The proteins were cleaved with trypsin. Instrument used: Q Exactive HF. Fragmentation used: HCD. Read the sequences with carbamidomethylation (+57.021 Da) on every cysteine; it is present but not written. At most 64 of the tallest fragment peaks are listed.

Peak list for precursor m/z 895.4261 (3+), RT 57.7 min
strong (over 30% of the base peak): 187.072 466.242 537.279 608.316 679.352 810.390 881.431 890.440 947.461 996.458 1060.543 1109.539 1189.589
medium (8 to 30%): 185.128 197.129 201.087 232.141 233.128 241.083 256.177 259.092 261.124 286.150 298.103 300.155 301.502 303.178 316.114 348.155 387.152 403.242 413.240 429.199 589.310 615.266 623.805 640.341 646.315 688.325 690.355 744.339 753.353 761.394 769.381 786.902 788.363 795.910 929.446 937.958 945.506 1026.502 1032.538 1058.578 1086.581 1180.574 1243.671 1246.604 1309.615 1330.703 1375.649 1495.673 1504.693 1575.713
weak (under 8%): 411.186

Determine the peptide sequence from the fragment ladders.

Taking the precursor at m/z 895.4261 with its charge of 3+, we get a neutral mass of 2683.256 Da.

y ions: C-terminus first, starting mass water plus a proton (19.018):
y2 303.178: +284.160 = tentatively Q + R, order unknown
y3 466.242: +163.064 = Y
y4 537.279: +71.037 = A
y5 608.316: +71.037 = A
y6 679.352: +71.036 = A
y7 810.390: +131.038 = M
y8 881.431: +71.041 = A
y9 996.458: +115.027 = D
y10 1109.539: +113.081 = L/I
y11 1180.574: +71.035 = A
y12 1309.615: +129.041 = E
y14 1495.673: +186.058 = tentatively A + D, or E + G, order unknown
Difference between MH+ and the last y ion: 1188.59 = a gap, left open

b series, reading in from the N-terminus, initial value a proton (1.007):
b2 256.177: +255.170 = tentatively R + V, order unknown
b3 403.242: +147.065 = F
b ion 589.310: +186.068 = tentatively W, or A + D, or E + G, order unknown
b ion 690.355: +101.045 = T
b ion 761.394: +71.039 = A
b ion 890.440: +129.046 = E
b ion 947.461: +57.021 = G
b ion 1060.543: +113.082 = L/I
b ion 1189.589: +129.046 = E
b ion 1246.604: +57.015 = G
b ion 1375.649: +129.045 = E
b ion 1504.693: +129.044 = E
b ion 1575.713: +71.020 = A

So far the sequence reads (255.170 Da)F(186.068 Da)TAEGLEGEEALDAMAAAY(284.160 Da), with masses in place of the unread parts. Any L could be I.

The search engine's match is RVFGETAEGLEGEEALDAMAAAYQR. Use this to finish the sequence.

The gap of 255.170 is RV, calculated 255.170.
The gap of 186.068 is GE, calculated 186.064.
The gap of 284.160 is QR, calculated 284.160.
Whole peptide: calculated 2683.255 Da, measured 2683.256.

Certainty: high, 99%
Peak annotations: 303.178 y2; 466.242 y3; 537.279 y4; 608.316 y5; 679.352 y6; 810.390 y7; 881.431 y8; 996.458 y9; 1109.539 y10; 1180.574 y11; 1309.615 y12; 1495.673 y14; 256.177 b2; 403.242 b3; 589.310 b5; 690.355 b6; 761.394 b7; 890.440 b8; 947.461 b9; 1060.543 b10; 1189.589 b11; 1246.604 b12; 623.805 b12^2; 1375.649 b13; 688.325 b13^2; 1504.693 b14; 1575.713 b15; 788.363 b15^2; 937.958 b18^2; 286.150 y2-NH3; 646.315 y12-H2O^2; 929.446 b9-H2O; 744.339 b14-NH3^2; 185.128 internal-AL; 187.072 internal-GE; 201.087 internal-AE; 241.083 internal-EE-H2O; 259.092 internal-EE; 298.103 internal-EGE-H2O; 300.155 internal-EGL; 316.114 internal-EGE; 387.152 internal-GEEA; 429.199 internal-EGLE